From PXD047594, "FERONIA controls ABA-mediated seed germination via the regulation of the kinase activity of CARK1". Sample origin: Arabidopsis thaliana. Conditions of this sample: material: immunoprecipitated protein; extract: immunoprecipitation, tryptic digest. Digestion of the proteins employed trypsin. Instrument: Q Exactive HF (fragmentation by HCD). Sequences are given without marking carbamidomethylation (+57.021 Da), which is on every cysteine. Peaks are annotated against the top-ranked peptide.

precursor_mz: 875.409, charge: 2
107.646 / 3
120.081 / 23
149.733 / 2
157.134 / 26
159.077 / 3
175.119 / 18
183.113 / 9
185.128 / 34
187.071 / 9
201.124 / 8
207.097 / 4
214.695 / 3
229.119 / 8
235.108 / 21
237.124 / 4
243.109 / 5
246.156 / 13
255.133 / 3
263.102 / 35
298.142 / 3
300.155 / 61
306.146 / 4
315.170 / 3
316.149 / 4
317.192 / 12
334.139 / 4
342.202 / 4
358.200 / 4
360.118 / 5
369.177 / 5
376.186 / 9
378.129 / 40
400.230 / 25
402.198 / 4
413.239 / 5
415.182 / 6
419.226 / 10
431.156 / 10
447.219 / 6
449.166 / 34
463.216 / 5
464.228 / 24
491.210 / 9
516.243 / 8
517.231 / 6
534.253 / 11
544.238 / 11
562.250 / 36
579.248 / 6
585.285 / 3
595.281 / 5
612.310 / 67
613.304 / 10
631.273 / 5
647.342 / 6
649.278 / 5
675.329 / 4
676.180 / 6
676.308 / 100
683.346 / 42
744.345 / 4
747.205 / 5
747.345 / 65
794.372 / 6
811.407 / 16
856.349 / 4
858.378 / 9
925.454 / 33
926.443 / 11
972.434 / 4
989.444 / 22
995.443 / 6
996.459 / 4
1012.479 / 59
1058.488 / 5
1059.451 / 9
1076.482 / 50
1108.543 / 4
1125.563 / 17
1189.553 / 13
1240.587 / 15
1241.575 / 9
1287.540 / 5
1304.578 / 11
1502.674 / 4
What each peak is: no assignments
Peptide call: no confident match